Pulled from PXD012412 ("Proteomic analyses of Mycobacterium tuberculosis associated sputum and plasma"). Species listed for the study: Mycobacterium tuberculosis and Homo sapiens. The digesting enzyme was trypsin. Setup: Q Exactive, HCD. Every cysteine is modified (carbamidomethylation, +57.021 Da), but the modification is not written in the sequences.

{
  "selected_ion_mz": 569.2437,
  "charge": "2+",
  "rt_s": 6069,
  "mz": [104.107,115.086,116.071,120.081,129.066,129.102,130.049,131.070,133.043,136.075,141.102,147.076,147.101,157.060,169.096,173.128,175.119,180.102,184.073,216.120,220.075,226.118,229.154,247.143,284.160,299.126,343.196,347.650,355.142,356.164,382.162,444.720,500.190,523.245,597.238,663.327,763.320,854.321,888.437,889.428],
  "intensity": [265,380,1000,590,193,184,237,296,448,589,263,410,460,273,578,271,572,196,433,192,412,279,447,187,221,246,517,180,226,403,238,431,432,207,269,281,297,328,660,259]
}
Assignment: THTCPPCPAP
ID confidence: 0.99
Molecular formula: C47H72N14O15S2
Precursor mass error: -1.3 ppm
Bond coverage: 5 of 9
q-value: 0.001
Order taken from the database: T1-C4, P8-A9
Annotated peaks: 116.071 y1, 133.043 immonium C(cam), 169.096 y2-H2O, 284.160 y3, 299.126 b5^2, 347.650 b6^2, 500.190 b4, 597.238 b5, 854.321 b7